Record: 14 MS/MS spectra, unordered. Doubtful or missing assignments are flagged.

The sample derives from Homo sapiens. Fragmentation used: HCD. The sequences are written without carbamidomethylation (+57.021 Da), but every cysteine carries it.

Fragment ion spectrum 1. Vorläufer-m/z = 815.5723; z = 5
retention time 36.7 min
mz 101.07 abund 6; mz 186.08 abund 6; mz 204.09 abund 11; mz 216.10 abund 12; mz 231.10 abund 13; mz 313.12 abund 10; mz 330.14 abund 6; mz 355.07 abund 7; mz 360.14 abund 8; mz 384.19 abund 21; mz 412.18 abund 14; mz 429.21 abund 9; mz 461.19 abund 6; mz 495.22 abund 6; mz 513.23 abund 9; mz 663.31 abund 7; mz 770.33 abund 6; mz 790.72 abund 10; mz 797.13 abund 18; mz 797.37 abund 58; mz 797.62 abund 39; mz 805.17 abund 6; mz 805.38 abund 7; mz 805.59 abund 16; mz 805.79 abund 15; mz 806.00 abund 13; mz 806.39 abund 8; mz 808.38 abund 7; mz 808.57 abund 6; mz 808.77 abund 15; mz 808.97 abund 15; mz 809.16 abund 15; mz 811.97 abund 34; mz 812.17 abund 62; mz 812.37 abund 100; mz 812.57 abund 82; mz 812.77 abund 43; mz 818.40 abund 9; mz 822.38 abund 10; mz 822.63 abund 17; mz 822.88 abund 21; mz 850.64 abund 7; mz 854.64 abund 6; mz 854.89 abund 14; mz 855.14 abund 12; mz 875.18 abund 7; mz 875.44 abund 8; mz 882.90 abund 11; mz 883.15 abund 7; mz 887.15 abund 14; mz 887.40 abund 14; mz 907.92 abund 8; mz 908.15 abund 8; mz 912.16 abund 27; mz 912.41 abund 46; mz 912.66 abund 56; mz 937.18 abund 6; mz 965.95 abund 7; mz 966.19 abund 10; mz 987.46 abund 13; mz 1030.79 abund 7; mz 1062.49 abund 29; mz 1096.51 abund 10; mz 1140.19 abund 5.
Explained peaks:
790.72	y21+++
1062.49	y28+++
216.10	b2
330.14	b3
429.21	b4
313.12	b3-NH3
412.18	b4-NH3
513.23	b5-NH3
770.33	b7-H2O
101.07	a1
811.97	prec-H2O^5
812.17	prec-NH3^5
812.37	prec-NH3^5 M+1
812.57	prec-NH3^5 M+2
812.77	prec-NH3^5 M+3
Leading candidate: QSNVTEETPEGEEHHPVADTENKENEVEEVKEEGPK - 0.60
Precursor neutral mass: 4072.825 Da

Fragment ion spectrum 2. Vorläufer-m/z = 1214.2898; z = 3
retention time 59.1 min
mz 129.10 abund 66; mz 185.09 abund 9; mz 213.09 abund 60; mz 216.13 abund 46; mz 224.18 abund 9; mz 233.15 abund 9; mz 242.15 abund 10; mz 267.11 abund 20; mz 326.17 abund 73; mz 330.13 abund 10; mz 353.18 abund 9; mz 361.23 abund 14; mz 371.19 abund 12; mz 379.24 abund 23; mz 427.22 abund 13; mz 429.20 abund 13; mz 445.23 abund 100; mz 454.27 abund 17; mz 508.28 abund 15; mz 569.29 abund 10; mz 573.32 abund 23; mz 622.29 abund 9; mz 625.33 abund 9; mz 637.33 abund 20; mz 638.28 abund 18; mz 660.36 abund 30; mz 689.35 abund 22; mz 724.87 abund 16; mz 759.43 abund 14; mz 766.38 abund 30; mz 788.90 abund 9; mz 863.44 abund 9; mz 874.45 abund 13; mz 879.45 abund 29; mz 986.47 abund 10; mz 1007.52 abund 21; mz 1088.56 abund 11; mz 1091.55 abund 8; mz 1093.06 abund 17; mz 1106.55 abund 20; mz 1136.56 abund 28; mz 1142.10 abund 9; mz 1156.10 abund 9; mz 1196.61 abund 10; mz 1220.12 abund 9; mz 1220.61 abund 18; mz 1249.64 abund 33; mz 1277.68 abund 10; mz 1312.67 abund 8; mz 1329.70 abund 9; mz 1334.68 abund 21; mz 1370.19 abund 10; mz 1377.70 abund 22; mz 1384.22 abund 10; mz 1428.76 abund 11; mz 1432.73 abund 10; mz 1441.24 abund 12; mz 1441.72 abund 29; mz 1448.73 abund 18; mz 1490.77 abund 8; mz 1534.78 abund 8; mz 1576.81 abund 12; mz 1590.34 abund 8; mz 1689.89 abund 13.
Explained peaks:
233.15	y2
445.23	y4
573.32	y5
660.36	y6
759.43	y7
874.45	y8
1088.56	y10
1329.70	y12
1428.76	y13
379.24	b3
508.28	b4
637.33	b5
766.38	b6
879.45	b7
1007.52	b8
1136.56	b9
1249.64	b10
625.33	b10++
1377.70	b11
689.35	b11++
1448.73	b12
724.87	b12++
1576.81	b13
788.90	b13++
1689.89	b14
1106.55	b18++
1156.10	b19++
1220.12	b20++
1441.24	b24++
1490.77	b25++
427.22	y4-H2O
1312.67	y12-NH3
224.18	b2-H2O
361.23	b3-H2O
1432.73	b24-NH3++
185.09	PD-CO internal
213.09	PD internal
216.13	SK internal
242.15	IQ internal
267.11	HE internal
326.17	PDL internal
330.13	DVD internal
353.18	EIQ-H2O internal
371.19	EIQ internal
429.20	DVDV internal
454.27	KPDL internal
Leading candidate: KLHEEEIQELQAQIQEQHVQIDVDVSKPDLT selected as M+1 - 0.90
Modifications: none
Precursor neutral mass: 3639.848 Da (M+1 peak)
Order taken from the database: K1-H3, Q15-H18, D22-V23, P28-D29, L30-T31

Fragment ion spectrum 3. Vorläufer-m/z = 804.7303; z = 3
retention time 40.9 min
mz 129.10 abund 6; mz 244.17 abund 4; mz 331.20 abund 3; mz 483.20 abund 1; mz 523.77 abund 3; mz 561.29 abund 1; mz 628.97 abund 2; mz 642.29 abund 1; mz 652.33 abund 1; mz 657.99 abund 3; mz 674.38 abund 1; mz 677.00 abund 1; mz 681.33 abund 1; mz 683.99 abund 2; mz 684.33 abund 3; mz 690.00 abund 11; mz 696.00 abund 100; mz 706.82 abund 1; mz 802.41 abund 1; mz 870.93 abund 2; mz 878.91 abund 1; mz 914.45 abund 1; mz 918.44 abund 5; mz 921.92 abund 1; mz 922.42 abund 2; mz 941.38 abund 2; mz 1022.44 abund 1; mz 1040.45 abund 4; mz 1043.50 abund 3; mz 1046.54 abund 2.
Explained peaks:
244.17	y2
331.20	y3
561.29	y5
674.38	y6
918.44	y8
1046.54	y9
523.77	y9++
870.93	y15++
914.45	y16++
677.00	y19+++
1043.50	y20++
696.00	y20+++
129.10	y1-H2O
Leading candidate: (ac)-KRGGSGSHNWGTVKDELTESPK - 0.90
Modifications: acetylation on the N-terminus
Precursor neutral mass: 2411.169 Da
Order taken from the database: K1-R2, G4-G6, H8-V13, D15-E16, T18-E19, P21-K22

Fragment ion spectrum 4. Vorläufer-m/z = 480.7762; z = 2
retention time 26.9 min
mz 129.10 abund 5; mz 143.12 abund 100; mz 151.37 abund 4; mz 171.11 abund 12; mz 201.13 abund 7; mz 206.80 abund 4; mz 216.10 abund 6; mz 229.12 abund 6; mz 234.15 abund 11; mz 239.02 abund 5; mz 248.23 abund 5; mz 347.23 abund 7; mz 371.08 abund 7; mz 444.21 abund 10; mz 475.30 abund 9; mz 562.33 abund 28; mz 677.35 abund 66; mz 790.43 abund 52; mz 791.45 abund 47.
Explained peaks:
234.15	y2
347.23	y3
475.30	y4
562.33	y5
677.35	y6
171.11	b2
129.10	y1-H2O
143.12	a2
201.13	IS internal
216.10	SQ internal
229.12	ID internal
444.21	IDSQ internal
Leading candidate: GIIDSQISK - 0.99
Modifications: none
Precursor neutral mass: 959.538 Da
Order taken from the database: G1-I2, S8-K9

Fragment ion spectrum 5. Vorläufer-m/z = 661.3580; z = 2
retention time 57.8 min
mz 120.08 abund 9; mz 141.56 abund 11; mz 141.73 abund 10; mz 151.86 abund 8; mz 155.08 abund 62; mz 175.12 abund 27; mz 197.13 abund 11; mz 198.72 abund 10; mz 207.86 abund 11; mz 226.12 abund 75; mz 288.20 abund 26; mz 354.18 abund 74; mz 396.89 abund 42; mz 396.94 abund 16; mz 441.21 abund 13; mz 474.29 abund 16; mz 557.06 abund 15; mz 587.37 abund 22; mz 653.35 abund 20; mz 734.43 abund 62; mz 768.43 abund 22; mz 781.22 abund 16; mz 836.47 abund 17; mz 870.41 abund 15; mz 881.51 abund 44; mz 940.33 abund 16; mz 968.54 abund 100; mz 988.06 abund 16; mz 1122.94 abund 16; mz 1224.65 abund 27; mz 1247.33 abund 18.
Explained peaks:
175.12	y1
288.20	y2
474.29	y3
587.37	y4
734.43	y5
881.51	y6
968.54	y7
1224.65	y10
155.08	b2
226.12	b3
354.18	b4
441.21	b5
120.08	imm F
Leading candidate: PGAQSFFLWLR - 0.99
Modifications: none
Precursor neutral mass: 1320.701 Da
Order taken from the database: none

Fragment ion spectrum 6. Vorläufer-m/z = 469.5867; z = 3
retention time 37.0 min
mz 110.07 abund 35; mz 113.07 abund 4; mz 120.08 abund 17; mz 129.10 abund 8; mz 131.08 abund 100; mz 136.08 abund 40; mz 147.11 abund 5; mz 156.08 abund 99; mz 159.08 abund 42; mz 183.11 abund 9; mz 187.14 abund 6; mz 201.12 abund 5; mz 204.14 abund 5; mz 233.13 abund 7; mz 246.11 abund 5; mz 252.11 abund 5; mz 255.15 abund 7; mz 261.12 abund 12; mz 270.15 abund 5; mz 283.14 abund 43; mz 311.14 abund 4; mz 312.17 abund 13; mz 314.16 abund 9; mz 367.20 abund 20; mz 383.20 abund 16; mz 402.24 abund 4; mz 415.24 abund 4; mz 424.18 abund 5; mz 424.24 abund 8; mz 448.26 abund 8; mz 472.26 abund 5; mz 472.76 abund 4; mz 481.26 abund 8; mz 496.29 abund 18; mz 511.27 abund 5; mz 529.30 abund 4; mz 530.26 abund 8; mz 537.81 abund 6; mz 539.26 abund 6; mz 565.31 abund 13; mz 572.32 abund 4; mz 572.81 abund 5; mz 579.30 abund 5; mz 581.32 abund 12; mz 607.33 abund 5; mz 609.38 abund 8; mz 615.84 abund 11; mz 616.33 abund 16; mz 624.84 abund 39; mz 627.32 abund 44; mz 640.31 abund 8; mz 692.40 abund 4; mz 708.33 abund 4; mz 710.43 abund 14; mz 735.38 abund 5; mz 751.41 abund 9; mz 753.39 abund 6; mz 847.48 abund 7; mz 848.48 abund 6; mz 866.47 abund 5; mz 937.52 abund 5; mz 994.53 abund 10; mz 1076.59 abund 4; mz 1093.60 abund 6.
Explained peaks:
156.08	y1
255.15	y2
312.17	y3
383.20	y4
496.29	y5
609.38	y6
710.43	y7
847.48	y8
537.81	y10++
581.32	y11++
624.84	y12++
159.08	b2
246.11	b3
415.24	y8-H2O++
472.26	y9-H2O++
472.76	y9-NH3++
529.30	y10-NH3++
572.32	y11-H2O++
572.81	y11-NH3++
615.84	y12-H2O++
616.33	y12-NH3++
131.08	a2
183.11	SL-H2O internal
201.12	SL internal
252.11	NH internal
110.07	imm H
Leading candidate: SASSLNHTILAGVH - 0.99
Modifications: none
Precursor neutral mass: 1405.738 Da
Order taken from the database: S1-A2, L5-N6

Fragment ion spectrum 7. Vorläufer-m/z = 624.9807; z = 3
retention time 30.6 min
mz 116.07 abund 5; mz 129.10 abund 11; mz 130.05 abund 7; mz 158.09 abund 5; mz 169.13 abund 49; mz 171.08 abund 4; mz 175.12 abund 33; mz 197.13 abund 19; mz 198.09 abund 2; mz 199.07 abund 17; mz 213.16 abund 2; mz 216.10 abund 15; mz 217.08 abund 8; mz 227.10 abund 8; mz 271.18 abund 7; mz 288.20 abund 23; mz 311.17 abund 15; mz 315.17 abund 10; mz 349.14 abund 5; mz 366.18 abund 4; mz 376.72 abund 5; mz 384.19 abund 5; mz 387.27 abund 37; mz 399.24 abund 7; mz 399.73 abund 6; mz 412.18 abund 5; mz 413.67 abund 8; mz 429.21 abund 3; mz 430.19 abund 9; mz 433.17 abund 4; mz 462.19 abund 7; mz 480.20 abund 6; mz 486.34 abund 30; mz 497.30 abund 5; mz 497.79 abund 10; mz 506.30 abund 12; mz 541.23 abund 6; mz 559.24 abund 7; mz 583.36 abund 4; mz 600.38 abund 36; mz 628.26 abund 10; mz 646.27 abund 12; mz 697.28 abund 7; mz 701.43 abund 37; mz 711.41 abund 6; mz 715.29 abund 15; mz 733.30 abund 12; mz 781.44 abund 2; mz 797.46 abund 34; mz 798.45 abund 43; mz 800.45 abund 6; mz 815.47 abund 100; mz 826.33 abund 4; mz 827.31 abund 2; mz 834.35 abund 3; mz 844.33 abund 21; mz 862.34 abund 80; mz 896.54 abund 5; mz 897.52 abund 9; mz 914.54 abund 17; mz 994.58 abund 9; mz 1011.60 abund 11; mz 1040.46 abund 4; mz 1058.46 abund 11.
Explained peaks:
175.12	y1
288.20	y2
387.27	y3
486.34	y4
600.38	y5
701.43	y6
815.47	y7
914.54	y8
1011.60	y9
506.30	y9++
315.17	b3
430.19	b4
559.24	b5
646.27	b6
733.30	b7
862.34	b8
480.20	b9++
1058.46	b10
158.09	y1-NH3
271.18	y2-NH3
583.36	y5-NH3
797.46	y7-H2O
798.45	y7-NH3
399.24	y7-H2O++
399.73	y7-NH3++
897.52	y8-NH3
994.58	y9-NH3
497.30	y9-H2O++
497.79	y9-NH3++
412.18	b4-H2O
541.23	b5-H2O
628.26	b6-H2O
715.29	b7-H2O
844.33	b8-H2O
1040.46	b10-H2O
834.35	a8
169.13	PV-CO internal
197.13	PV internal
198.09	NT-H2O internal
199.07	ES-H2O internal
213.16	VL internal
216.10	NT internal
217.08	ES internal
227.10	EP internal
311.17	PVN internal
429.21	VNTN internal
Leading candidate: KADDESSEPVNTNVVLR - 0.99
Modifications: none
Precursor neutral mass: 1871.920 Da
Order taken from the database: K1-D3

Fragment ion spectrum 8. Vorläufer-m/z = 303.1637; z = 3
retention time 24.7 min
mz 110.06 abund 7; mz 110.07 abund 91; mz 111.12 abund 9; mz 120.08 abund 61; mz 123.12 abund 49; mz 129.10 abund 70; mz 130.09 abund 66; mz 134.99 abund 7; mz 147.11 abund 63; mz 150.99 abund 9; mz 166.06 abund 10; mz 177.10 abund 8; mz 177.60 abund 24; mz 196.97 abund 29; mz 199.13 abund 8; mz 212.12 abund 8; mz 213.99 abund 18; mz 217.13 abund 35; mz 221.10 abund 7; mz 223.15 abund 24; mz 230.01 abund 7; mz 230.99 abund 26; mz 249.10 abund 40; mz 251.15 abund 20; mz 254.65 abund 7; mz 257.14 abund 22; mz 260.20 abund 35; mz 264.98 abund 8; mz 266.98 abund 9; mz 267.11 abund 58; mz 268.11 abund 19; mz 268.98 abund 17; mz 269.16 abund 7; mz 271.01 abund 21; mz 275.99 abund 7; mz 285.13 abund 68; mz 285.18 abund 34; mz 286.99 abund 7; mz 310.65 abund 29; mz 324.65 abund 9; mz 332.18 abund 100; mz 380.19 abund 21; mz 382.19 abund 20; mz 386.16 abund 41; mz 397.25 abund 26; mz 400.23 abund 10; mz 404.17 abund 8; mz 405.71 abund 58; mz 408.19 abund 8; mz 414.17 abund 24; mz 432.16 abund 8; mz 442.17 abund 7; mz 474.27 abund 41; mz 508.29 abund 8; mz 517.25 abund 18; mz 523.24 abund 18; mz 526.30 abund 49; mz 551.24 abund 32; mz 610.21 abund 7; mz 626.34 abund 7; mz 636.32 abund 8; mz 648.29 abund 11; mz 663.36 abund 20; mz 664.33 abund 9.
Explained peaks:
147.11	y1
260.20	y2
397.25	y3
199.13	y3++
526.30	y4
663.36	y5
332.18	y5++
405.71	y6++
382.19	b3
648.29	b5
324.65	b5++
129.10	y1-H2O
130.09	y1-NH3
508.29	y4-H2O
254.65	y4-H2O++
217.13	a2
223.15	HI-CO internal
249.10	HE-H2O internal
251.15	HI internal
257.14	FH-CO internal
267.11	HE internal
285.13	FH internal
380.19	EHI internal
386.16	HEH-H2O internal
404.17	HEH internal
414.17	FHE internal
517.25	HEHI internal
551.24	FHEH internal
110.07	imm H
120.08	imm F
Leading candidate: PFHEHIK - 0.98
Modifications: none
Precursor neutral mass: 906.469 Da
Order taken from the database: none

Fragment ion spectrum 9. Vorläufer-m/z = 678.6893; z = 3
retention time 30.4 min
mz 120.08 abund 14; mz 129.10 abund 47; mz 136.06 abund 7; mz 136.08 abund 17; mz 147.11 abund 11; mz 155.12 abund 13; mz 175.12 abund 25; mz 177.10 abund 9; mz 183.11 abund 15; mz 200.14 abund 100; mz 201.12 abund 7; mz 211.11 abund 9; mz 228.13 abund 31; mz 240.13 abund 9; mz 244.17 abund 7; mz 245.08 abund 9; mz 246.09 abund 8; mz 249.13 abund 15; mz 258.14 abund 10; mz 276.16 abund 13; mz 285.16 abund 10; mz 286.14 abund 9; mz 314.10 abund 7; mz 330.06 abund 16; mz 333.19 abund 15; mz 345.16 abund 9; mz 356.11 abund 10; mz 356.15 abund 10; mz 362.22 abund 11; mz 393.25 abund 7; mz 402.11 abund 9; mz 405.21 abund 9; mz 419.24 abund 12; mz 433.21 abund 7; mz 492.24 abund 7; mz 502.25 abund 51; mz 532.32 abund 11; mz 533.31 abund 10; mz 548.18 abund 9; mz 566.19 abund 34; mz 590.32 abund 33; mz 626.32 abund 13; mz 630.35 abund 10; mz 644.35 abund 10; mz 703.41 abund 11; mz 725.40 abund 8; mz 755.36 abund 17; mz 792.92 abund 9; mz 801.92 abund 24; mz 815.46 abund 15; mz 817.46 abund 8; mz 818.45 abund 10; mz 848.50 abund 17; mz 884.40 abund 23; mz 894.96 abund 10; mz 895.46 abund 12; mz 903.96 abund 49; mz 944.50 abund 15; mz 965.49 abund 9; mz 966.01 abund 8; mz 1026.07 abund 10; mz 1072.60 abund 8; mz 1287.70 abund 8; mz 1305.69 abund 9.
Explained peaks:
147.11	y1
276.16	y2
502.25	y4
630.35	y5
815.46	y7
944.50	y8
1072.60	y9
1287.70	y11
644.35	y11++
801.92	y14++
903.96	y16++
228.13	b2
285.16	b3
129.10	y1-H2O
258.14	y2-H2O
792.92	y14-H2O++
894.96	y16-H2O++
211.11	b2-NH3
200.14	a2
356.15	PEE internal
405.21	LGFS internal
120.08	imm F
895.46	y16-H2O++ M+1
Leading candidate: NLGFSDLTNKEGKKPEEK - 0.99
Modifications: none
Precursor neutral mass: 2033.046 Da
Order taken from the database: N1-L2, S5-L7, T8-N9, G12-K13, P15-E16

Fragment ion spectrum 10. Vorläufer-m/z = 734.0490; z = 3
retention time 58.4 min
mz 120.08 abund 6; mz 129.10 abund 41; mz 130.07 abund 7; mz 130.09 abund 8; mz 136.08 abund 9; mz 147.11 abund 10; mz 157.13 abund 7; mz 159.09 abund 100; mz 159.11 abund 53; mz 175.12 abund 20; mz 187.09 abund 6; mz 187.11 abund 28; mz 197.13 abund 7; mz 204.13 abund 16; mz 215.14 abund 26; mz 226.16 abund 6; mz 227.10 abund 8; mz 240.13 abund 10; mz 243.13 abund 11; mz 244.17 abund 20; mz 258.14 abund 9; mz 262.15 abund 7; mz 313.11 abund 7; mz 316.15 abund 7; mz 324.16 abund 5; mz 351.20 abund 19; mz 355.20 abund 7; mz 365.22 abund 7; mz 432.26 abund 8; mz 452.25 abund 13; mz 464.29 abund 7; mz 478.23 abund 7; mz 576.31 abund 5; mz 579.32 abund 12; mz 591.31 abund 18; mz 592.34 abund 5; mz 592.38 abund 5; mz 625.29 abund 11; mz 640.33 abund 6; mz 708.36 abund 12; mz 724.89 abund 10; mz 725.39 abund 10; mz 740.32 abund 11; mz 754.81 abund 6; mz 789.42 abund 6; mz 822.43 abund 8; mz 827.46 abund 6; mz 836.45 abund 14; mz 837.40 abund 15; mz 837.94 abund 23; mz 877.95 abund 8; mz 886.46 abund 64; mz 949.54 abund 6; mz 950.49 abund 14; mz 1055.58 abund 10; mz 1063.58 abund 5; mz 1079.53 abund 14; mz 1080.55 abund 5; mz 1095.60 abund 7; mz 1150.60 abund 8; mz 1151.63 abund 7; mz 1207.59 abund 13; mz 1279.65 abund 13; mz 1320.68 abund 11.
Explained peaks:
175.12	y1
432.26	y3
579.32	y4
708.36	y5
837.40	y6
950.49	y7
1079.53	y8
1207.59	y9
1320.68	y10
724.89	y11++
789.42	y12++
837.94	y13++
886.46	y14++
591.31	y14+++
243.13	b2
877.95	y14-NH3++
215.14	a2
227.10	PE internal
240.13	EK-H2O internal
258.14	EK internal
324.16	PPE internal
355.20	PEK internal
452.25	PPEK internal
120.08	imm F
159.09	imm W
725.39	y11++ M+1
Leading candidate: ELWPPEKLQELEEFKER - 0.90 or ELWPPEKLQEIEEFKER - 0.05
Modifications: none
Precursor neutral mass: 2199.125 Da
Order taken from the database: E1-L2, K15-E16

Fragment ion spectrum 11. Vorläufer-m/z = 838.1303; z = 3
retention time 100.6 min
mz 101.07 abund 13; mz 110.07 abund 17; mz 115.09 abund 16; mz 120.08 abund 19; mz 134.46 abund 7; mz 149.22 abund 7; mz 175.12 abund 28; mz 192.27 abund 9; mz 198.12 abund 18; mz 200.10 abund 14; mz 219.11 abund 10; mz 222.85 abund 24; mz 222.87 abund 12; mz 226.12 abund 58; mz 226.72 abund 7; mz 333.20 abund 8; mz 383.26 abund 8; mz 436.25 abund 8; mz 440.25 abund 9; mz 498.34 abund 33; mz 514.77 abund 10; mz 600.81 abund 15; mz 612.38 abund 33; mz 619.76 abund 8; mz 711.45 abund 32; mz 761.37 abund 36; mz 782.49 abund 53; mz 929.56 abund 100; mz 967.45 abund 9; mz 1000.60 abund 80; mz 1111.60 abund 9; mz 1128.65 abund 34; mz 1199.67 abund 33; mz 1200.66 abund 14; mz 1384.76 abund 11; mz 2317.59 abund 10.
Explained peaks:
175.12	y1
498.34	y4
612.38	y5
711.45	y6
782.49	y7
929.56	y8
1000.60	y9
1128.65	y10
226.12	b2
761.37	b7
514.77	b10++
600.81	b12++
198.12	a2
200.10	AQ internal
219.11	AF internal
440.25	PGITA internal
101.07	imm Q
110.07	imm H
120.08	imm F
Leading candidate: PQNGINHPGITALAQAFAVNPLLR - 0.99
Modifications: none
Precursor neutral mass: 2511.369 Da
Order taken from the database: P1-Q2, N3-H7, P8-I10, T11-A12, L13-A14, P21-L23

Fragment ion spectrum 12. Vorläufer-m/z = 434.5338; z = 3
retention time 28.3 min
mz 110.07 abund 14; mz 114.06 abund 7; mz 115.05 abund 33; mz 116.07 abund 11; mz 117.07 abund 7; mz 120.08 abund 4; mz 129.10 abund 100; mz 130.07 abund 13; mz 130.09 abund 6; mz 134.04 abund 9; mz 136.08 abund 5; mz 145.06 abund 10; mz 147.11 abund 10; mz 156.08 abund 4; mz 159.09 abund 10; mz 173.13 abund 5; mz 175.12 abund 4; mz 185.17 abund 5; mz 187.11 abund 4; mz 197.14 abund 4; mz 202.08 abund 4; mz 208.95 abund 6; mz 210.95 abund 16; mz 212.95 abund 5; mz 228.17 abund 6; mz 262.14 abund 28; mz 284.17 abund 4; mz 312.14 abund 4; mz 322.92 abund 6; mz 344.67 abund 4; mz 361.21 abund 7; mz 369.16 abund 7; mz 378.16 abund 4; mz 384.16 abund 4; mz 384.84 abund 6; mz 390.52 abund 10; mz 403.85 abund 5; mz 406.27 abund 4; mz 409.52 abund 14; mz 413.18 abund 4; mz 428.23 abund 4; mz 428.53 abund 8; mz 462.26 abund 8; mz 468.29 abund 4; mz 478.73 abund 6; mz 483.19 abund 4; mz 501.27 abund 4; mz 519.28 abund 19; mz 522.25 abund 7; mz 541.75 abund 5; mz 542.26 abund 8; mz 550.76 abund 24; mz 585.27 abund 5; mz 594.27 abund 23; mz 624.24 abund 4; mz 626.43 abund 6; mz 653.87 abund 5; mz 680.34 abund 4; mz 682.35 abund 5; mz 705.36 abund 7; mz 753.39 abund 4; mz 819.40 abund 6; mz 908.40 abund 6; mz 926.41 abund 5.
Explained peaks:
134.04	y1
262.14	y2
361.21	y3
462.26	y4
519.28	y5
705.36	y6
819.40	y7
478.73	y8++
522.25	y9++
550.76	y10++
594.27	y11++
115.05	b2
202.08	b3
483.19	b6
501.27	y5-H2O
344.67	y6-NH3++
541.75	y10-H2O++
585.27	y11-H2O++
428.53	prec-H2O+++
117.07	GS-CO internal
145.06	GS internal
228.17	VK internal
110.07	imm H
159.09	imm W
Leading candidate: GGSGSHNWGTVKD - 0.99
Modifications: none
Precursor neutral mass: 1300.580 Da
Order taken from the database: none

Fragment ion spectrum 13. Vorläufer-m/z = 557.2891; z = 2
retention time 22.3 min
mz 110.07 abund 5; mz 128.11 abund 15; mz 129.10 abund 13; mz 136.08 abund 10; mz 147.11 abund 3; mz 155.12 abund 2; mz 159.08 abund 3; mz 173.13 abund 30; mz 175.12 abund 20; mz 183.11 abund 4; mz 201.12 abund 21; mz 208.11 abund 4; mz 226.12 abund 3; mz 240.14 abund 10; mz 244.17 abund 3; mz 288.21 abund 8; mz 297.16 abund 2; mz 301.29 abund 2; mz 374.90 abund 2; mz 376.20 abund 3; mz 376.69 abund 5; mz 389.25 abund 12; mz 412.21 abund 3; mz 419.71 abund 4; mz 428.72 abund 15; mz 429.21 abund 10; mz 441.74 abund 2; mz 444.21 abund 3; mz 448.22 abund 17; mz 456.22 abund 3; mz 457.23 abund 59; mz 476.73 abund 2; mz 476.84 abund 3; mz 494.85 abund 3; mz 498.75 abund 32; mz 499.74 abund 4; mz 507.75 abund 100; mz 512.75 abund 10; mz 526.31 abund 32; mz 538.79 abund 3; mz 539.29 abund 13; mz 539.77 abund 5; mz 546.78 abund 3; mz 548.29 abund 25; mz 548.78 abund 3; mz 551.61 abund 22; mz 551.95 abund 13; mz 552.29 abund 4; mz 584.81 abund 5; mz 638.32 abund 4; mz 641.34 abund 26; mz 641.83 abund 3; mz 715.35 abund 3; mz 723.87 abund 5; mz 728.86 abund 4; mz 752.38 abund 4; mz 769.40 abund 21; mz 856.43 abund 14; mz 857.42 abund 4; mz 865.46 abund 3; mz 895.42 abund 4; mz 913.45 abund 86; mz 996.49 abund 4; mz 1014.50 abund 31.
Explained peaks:
175.12	y1
288.21	y2
389.25	y3
526.31	y4
641.34	y5
769.40	y6
856.43	y7
428.72	y7++
913.45	y8
457.23	y8++
1014.50	y9
507.75	y9++
201.12	b2
752.38	y6-NH3
376.20	y6-H2O++
376.69	y6-NH3++
419.71	y7-H2O++
448.22	y8-H2O++
996.49	y9-H2O
498.75	y9-H2O++
183.11	b2-H2O
240.14	b3-H2O
173.13	a2
548.29	prec-H2O++
548.78	prec-NH3++
159.08	TG internal
110.07	imm H
Leading candidate: VTGSQDHTLR - 0.99
Modifications: none
Precursor neutral mass: 1112.564 Da
Order taken from the database: none

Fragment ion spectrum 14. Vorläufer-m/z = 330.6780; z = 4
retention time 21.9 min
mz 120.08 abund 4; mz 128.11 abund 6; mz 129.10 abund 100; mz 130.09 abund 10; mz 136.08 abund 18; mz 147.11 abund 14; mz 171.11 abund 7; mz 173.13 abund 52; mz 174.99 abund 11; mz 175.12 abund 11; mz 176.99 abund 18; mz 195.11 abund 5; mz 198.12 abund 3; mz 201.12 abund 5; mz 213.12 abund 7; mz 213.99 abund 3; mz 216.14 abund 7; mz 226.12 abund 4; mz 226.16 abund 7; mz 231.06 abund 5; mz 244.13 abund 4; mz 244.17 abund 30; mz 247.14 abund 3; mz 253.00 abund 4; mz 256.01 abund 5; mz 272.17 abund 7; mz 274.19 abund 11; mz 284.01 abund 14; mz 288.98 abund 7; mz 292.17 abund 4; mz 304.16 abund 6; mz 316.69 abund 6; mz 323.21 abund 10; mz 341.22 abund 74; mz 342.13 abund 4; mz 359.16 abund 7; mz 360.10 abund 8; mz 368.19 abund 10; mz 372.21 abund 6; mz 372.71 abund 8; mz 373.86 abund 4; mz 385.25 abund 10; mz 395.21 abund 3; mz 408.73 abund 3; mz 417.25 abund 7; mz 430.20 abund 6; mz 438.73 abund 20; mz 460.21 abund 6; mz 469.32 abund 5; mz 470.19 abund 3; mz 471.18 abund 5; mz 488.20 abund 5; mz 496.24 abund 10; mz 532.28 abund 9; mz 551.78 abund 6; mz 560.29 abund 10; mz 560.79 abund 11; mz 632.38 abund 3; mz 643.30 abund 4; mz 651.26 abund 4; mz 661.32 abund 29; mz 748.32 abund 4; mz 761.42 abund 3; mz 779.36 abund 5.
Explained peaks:
147.11	y1
244.17	y2
341.22	y3
171.11	y3++
469.32	y4
632.38	y5
316.69	y5++
761.42	y6
438.73	y7++
496.24	y8++
560.29	y9++
373.86	y9+++
201.12	b2
129.10	y1-H2O
130.09	y1-NH3
226.16	y2-H2O
323.21	y3-H2O
372.21	y6-H2O++
173.13	a2
195.11	PP internal
216.14	KD-CO internal
231.06	DD internal
244.13	KD internal
292.17	YK internal
359.16	KDD internal
360.10	DDE internal
488.20	KDDE internal
136.08	imm Y
560.79	y9++ M+1
Leading candidate: SIKDDEYKPPK - 0.99
Modifications: none
Precursor neutral mass: 1318.683 Da
Order taken from the database: S1-I2